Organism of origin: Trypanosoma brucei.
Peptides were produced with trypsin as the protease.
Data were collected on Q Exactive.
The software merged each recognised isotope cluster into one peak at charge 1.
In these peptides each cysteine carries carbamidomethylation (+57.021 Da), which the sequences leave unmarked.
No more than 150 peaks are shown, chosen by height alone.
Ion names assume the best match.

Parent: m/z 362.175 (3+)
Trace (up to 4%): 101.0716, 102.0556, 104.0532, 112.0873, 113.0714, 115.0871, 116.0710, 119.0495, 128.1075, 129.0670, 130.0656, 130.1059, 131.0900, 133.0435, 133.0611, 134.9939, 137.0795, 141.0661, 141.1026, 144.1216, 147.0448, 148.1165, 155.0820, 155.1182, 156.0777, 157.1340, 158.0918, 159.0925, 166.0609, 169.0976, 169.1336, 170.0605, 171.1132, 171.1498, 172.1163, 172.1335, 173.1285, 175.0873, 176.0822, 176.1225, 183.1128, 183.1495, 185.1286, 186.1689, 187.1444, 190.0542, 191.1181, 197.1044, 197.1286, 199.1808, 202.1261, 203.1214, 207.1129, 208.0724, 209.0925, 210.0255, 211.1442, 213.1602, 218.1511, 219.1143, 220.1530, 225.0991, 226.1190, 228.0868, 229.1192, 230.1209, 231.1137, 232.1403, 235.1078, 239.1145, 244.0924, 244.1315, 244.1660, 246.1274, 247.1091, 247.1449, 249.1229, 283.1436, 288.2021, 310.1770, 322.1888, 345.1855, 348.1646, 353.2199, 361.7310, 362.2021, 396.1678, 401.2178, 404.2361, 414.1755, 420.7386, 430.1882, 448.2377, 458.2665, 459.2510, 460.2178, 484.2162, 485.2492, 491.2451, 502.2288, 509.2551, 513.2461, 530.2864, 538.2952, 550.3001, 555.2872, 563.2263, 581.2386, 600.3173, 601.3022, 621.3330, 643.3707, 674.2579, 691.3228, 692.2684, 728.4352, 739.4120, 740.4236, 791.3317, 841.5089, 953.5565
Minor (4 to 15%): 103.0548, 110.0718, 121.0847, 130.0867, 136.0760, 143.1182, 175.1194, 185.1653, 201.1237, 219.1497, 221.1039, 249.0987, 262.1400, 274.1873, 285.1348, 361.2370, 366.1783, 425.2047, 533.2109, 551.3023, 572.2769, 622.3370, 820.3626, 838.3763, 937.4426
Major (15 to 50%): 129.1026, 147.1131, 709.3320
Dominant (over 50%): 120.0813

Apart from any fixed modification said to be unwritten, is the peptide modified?
Negative.

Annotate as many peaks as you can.
y1+ +K 147.1131; y2+ +D 262.1400; y3+ +Y 425.2047; y4+ +F 572.2769; y5+ +H 709.3320; y6+ +E 838.3763; y7+ +V 937.4426; b2+ +FV 247.1449; b4+ +EH 513.2461; y1-H2O+ 129.1026; y1-NH3+ 130.0867; y2-H2O+ 244.1315; y5-H2O+ 691.3228; y6-H2O+ 820.3626; y7-H2O++ 460.2178; a2+ 219.1497; a4+ 485.2492; VE-CO internal 201.1237; VE internal 229.1192; HF internal 285.1348; VEH-H2O internal 348.1646; VEH internal 366.1783; EHF-H2O internal 396.1678; EHF internal 414.1755; HFYD internal 563.2263; imm(E) 102.0556; imm(H) 110.0718; imm(F) 120.0813; imm(Y) 136.0760; imm(F) iso1 121.0847; y1-H2O+ iso1 130.1059; y1-NH3+ iso1 131.0900; imm(Y) iso1 137.0795; y1+ iso1 148.1165; VE-CO internal iso1 202.1261; a2+ iso1 220.1530; VE internal iso1 230.1209

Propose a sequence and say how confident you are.
FVEHFYDK (near certain)

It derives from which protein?
Dynein heavy chain, putative (Tb11.02.0760, Q386I6), residues 1526 to 1533.